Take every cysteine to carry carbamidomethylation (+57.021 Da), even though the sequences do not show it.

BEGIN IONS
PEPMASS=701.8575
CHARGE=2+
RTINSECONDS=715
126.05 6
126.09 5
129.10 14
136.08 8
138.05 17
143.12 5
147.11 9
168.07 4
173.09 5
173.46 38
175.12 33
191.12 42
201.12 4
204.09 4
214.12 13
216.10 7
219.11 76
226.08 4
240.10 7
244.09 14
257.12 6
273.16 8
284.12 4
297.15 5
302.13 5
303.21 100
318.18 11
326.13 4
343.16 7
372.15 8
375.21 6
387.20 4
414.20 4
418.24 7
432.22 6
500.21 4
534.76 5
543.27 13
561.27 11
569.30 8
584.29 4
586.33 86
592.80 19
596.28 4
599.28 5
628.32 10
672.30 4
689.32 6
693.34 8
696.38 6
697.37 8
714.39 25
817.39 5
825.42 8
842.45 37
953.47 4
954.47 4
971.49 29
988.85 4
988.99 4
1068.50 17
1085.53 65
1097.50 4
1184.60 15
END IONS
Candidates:
* FAVNEQQPADKR (confidence 99%)
Chemical formula: C60H95N19O20
Theoretical neutral mass: 1401.7001 Da
Bonds covered: 10 of 11
Residues the ladder does not order: P8-A9
Annotated peaks: [(175.12, "y1"), (191.12, "a2"), (214.12, "internal VN"), (216.10, "internal NE-CO"), (219.11, "b2"), (226.08, "internal NE-H2O"), (244.09, "internal NE"), (257.12, "internal QQ"), (284.12, "internal PAD"), (297.15, "internal QPA"), (303.21, "y2"), (318.18, "b3"), (343.16, "internal VNE"), (372.15, "internal NEQ"), (414.20, "internal AVNE"), (418.24, "y3"), (432.22, "b4"), (500.21, "internal NEQQ"), (534.76, "y9-NH3++"), (543.27, "y9++"), (561.27, "b5"), (569.30, "y5-NH3"), (584.29, "y10-NH3++"), (586.33, "y5"), (592.80, "y10++"), (628.32, "y11++"), (672.30, "b6-NH3"), (689.32, "b6"), (693.34, "p-NH3++"), (696.38, "y6-H2O"), (697.37, "y6-NH3"), (714.39, "y6"), (817.39, "b7"), (825.42, "y7-NH3"), (842.45, "y7"), (953.47, "y8-H2O"), (954.47, "y8-NH3"), (971.49, "y8"), (1068.50, "y9-NH3"), (1085.53, "y9"), (1184.60, "y10")]

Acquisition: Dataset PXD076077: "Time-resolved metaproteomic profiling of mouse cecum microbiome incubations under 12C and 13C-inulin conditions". Peptides were generated by digestion with trypsin. Recorded with HCD fragmentation (instrument: Orbitrap Fusion).